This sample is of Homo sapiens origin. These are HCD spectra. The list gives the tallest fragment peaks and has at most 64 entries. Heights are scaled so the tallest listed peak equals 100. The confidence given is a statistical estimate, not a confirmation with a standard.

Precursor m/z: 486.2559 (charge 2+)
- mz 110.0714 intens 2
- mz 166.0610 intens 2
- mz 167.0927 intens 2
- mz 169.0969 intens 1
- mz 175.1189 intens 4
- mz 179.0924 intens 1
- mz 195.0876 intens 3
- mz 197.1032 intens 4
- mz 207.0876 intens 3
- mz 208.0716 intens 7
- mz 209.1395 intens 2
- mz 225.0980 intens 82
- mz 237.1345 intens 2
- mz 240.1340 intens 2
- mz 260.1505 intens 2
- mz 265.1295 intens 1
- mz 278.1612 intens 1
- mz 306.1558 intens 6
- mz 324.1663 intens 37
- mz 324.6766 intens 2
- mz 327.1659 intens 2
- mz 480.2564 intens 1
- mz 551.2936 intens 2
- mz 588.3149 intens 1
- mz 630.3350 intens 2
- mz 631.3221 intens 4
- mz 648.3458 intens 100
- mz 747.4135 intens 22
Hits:
1. SHVPAASFR (99%)
Calculated mass: 970.4985 Da; Precursor mass error: -1.3 ppm; Intensity explained: 93%; Cleavages seen: 5 of 8; From protein: Reticulon-4 receptor (RTN4R, Q9BZR6); Protein positions: 70-78; Organism: Homo sapiens; Precursor neutral mass: 970.497 Da; Stretches of unproven order: S1-H2, A6-F8
Fragment matches:
- mz 110.0714 intens 2 immonium H
- mz 166.0610 intens 2 unassigned
- mz 167.0927 intens 2 unassigned
- mz 169.0969 intens 1 int PA
- mz 175.1189 intens 4 y1
- mz 179.0924 intens 1 unassigned
- mz 195.0876 intens 3 unassigned
- mz 197.1032 intens 4 a2
- mz 207.0876 intens 3 b2-H2O
- mz 208.0716 intens 7 unassigned
- mz 209.1395 intens 2 int HV-CO
- mz 225.0980 intens 82 b2
- mz 237.1345 intens 2 int HV
- mz 240.1340 intens 2 int PAA
- mz 260.1505 intens 2 unassigned
- mz 265.1295 intens 1 unassigned
- mz 278.1612 intens 1 unassigned
- mz 306.1558 intens 6 b3-H2O
- mz 324.1663 intens 37 b3
- mz 324.6766 intens 2 y6^2+
- mz 327.1659 intens 2 int PAAS
- mz 480.2564 intens 1 y4
- mz 551.2936 intens 2 y5
- mz 588.3149 intens 1 unassigned
- mz 630.3350 intens 2 y6-H2O
- mz 631.3221 intens 4 y6-NH3
- mz 648.3458 intens 100 y6
- mz 747.4135 intens 22 y7